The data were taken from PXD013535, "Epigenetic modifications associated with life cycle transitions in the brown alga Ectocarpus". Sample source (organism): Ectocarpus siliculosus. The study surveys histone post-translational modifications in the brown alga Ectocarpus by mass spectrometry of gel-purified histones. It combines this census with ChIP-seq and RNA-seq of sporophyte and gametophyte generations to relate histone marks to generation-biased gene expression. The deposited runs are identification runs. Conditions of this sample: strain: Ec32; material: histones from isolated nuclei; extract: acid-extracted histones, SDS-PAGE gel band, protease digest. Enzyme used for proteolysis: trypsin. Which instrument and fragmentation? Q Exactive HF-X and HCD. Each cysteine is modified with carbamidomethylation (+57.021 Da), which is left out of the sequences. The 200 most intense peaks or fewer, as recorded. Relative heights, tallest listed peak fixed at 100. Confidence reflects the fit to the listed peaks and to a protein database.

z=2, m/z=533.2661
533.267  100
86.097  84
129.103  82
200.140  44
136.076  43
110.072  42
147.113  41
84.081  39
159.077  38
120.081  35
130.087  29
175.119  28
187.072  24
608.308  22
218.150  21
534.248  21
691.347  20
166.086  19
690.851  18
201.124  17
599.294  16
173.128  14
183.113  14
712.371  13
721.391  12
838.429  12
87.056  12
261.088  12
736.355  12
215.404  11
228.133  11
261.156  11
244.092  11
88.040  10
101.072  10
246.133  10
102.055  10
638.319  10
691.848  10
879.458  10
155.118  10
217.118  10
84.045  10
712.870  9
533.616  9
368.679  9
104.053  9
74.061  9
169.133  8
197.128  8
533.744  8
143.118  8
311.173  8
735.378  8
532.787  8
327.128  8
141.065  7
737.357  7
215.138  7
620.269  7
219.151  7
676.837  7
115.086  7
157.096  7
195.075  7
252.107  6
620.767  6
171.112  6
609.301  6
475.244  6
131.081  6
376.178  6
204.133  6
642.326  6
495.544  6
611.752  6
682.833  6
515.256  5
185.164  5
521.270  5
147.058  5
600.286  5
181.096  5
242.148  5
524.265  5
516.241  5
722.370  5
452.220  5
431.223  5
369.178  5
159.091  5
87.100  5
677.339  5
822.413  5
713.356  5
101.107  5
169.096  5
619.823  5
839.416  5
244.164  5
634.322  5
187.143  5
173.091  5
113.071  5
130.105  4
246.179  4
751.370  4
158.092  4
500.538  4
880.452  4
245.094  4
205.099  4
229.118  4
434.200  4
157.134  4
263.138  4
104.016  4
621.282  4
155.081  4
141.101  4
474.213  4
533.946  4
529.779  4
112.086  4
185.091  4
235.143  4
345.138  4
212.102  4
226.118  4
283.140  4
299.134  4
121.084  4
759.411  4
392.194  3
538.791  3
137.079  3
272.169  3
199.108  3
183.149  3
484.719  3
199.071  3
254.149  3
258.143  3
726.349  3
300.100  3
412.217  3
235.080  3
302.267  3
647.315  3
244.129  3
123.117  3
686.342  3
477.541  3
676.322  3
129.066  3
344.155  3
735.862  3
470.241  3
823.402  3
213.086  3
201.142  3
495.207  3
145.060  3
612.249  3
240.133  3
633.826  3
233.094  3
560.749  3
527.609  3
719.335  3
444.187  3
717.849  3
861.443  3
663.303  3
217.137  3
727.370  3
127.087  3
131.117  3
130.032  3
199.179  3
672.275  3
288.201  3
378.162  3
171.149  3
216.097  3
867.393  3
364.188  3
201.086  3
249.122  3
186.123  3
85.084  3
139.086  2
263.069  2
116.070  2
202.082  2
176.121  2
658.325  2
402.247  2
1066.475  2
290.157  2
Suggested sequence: DAGTISGMSVK, probability 99%
Monoisotopic mass: 1064.5172 Da; Precursor mass error: +0.4 ppm; Bond coverage: 7 of 10; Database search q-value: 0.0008
Assignments: 74.061 T immonium, 84.081 K-17 immonium, 85.084 K-17 immonium M+1, 86.097 L/I immonium, 87.100 L/I immonium M+1, 88.040 a(1), 101.107 K immonium, 104.053 M immonium, 129.103 y(1)-18, 130.087 y(1)-17, 130.105 y(1)-18 M+1, 147.113 y(1), 159.077 a(2), 187.072 b(2), 216.097 a(3), 240.133 internal ISG-18, 244.092 b(3), 245.094 b(3) M+1, 246.179 y(2), 258.143 internal ISG, 327.128 b(4)-18, 345.138 b(4), 431.223 y(9)-18^2+, 521.270 y(5), 524.265 parent-18^2+, 533.267 parent^2+, 608.308 y(6), 721.391 y(7), 861.443 y(9)-18, 879.458 y(9)